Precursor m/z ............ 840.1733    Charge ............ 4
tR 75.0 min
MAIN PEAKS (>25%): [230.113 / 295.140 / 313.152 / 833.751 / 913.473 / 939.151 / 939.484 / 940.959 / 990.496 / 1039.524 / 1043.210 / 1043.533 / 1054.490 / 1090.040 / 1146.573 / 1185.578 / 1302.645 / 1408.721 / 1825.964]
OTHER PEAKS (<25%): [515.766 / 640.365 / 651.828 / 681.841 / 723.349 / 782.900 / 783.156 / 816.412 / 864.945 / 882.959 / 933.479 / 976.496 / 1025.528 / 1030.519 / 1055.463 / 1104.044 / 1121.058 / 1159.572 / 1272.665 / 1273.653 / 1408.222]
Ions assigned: [(1030.519, "y8"), (515.766, "y8++"), (1159.572, "y9"), (1272.665, "y10"), (816.412, "y13++"), (864.945, "y14++"), (1825.964, "y15"), (913.473, "y15++"), (1104.044, "y18++"), (1408.721, "y24++"), (939.484, "y24+++"), (782.900, "y27++++"), (230.113, "b2"), (1043.533, "b19++"), (295.140, "QPS-H2O internal"), (313.152, "QPS internal"), (783.156, "y27++++ M+1")]
Possible identities: {"TQPSQPAVLQTHQ[+0.9840]DPPPYVIENEQENLRK": "low", "TQPSQPAVLQ[+0.9840]THQDPPPYVIENEQENLRK": "very low", "TQPSQ[+0.9840]PAVLQTHQDPPPYVIENEQENLRK": "very low", "TQPSQPAVLQTHQDPPPYVIENEQENLRK via the M+1 peak": "very low"}
Protein match: Secretory carrier-associated membrane protein (NEMVEDRAFT_v1g218524, A7SWE3)
Residues: 68-96
Neutral mass: 3356.664 Da

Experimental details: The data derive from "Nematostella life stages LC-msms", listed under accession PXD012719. Sample: Nematostella vectensis. The protein sample was treated with trypsin for digestion. MS/MS on Q Exactive, fragmentation by HCD.